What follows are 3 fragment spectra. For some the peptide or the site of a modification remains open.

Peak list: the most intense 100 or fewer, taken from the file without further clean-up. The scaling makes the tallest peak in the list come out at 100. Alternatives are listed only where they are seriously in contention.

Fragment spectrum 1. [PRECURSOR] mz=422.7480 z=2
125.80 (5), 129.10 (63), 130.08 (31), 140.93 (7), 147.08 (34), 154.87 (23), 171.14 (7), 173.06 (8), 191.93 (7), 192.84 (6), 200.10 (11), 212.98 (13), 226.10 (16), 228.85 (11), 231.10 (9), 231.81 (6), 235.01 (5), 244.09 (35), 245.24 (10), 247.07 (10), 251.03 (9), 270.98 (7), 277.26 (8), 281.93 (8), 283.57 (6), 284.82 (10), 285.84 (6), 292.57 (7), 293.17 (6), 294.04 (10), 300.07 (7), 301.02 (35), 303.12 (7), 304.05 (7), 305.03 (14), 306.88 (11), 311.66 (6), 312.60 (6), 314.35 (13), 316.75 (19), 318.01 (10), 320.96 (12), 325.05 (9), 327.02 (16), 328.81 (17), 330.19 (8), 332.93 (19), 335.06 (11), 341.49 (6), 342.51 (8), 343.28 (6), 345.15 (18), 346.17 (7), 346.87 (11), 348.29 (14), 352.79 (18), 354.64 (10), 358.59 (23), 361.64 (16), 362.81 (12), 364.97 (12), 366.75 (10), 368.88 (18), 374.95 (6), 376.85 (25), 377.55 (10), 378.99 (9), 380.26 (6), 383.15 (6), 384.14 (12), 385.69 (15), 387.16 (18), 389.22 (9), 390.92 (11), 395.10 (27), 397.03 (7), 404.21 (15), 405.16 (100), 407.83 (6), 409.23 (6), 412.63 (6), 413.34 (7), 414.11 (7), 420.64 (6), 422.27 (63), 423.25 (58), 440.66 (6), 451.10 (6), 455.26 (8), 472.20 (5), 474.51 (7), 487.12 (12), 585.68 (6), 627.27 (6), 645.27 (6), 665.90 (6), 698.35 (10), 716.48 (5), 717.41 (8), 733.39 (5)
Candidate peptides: unknown

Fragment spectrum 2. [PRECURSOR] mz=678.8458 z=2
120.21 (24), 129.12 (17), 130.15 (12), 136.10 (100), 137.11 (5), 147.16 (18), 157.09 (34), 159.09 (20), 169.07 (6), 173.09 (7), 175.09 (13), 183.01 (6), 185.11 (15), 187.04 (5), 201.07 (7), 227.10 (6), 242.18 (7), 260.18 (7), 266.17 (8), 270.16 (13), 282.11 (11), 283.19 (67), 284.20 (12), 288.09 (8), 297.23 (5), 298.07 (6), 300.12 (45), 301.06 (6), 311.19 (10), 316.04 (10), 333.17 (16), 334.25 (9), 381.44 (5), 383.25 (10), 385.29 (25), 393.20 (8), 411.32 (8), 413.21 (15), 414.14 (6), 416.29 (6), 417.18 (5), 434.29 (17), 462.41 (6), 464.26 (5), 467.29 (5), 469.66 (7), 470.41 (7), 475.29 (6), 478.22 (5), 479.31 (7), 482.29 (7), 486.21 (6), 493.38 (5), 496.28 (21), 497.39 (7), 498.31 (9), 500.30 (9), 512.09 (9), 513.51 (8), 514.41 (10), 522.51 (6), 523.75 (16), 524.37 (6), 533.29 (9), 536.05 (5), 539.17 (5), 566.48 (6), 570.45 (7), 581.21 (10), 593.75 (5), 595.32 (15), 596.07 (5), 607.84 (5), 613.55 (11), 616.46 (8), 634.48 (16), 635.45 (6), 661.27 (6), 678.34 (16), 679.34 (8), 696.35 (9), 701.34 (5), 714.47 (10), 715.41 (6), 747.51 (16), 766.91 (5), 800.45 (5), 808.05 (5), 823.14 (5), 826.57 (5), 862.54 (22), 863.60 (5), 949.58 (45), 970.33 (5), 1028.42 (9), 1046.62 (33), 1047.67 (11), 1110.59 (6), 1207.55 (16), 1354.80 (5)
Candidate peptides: no peptide assigned

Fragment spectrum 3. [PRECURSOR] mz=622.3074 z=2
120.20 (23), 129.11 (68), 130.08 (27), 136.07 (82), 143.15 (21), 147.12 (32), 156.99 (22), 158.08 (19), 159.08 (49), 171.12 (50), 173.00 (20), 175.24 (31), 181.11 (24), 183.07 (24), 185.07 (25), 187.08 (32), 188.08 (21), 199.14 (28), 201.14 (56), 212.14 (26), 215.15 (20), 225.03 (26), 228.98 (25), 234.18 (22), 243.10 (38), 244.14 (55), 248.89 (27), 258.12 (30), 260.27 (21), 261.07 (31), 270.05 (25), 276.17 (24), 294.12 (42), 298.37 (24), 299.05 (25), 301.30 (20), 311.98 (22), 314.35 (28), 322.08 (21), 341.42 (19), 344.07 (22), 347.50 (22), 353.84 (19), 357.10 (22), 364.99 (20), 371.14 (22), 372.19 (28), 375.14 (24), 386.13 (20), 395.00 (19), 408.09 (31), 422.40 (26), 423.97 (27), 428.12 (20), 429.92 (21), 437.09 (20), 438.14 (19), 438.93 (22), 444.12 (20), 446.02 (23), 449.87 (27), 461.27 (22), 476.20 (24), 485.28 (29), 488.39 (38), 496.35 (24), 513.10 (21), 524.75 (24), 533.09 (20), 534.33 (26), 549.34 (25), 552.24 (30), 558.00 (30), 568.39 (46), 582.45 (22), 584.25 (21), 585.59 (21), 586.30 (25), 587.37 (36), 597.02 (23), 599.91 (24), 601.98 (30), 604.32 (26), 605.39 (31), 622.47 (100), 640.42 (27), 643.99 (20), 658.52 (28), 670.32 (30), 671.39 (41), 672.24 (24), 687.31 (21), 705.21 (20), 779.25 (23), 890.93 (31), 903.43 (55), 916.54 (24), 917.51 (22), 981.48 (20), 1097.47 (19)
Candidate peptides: none found

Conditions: Biological source: Mus musculus. The study maps phosphorylation sites on connexin 37 that regulate growth arrest, proliferation or death. Rat insulinoma cells inducibly expressing mouse Cx37 were induced with doxycycline for 24 h, left untreated or treated with a PKC activator (phorbol ester) or a PKC inhibitor (bisindolylmaleimide), and Cx37 was immunoprecipitated for phosphosite mapping. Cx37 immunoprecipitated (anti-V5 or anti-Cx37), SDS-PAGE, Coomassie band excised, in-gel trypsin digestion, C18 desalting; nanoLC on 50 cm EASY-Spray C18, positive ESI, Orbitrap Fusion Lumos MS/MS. What were the spectra measured on? Orbitrap Fusion Lumos. MS2 resolution: low (0.5 m/z tolerance).